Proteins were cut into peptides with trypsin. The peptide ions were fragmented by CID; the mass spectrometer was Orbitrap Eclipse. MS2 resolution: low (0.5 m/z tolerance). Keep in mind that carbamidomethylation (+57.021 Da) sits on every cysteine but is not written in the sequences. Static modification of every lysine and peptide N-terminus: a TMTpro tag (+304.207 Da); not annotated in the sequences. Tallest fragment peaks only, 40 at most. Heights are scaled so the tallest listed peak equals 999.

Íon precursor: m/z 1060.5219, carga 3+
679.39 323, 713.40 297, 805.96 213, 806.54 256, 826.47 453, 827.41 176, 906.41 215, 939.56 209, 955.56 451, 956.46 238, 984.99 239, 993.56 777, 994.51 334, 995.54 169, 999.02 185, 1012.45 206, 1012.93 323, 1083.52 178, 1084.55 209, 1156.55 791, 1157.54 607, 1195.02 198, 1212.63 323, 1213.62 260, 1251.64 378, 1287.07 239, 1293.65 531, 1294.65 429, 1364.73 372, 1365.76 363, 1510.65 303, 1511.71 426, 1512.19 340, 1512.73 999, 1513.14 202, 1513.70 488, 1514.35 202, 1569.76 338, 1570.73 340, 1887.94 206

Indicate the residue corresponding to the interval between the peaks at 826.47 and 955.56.
Taking the difference yields 129.09, in agreement with glutamate (E), residue mass 129.04.

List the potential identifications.
GFGFIEQEGGGADVFAHYSNIATQGFR
Estimated probability: 0.99
Alternatives: none

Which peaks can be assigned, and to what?
1156.55 y10 | 993.56 y9 | 1157.54 y10+i | 1293.65 y11 | 826.47 b5 | 955.56 b6 | 1294.65 y11+i | 1511.71 y13 | 1364.73 y12 | 1365.76 y12+i | 1570.73 b13+i | 1569.76 b13 | 994.51 y9+i | 679.39 y6 | 1012.93 b17²⁺ | 1212.63 b8 | 713.40 b4 | 1213.62 b8+i | 1287.07 b22²⁺ | 956.46 b6+i | 906.41 y8 | 805.96 y14²⁺ | 1195.02 b20²⁺ | 1083.52 b7 | 827.41 b5+i

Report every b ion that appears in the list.
b4, b5, b6, b7, b8, b13, b17, b20 and b22.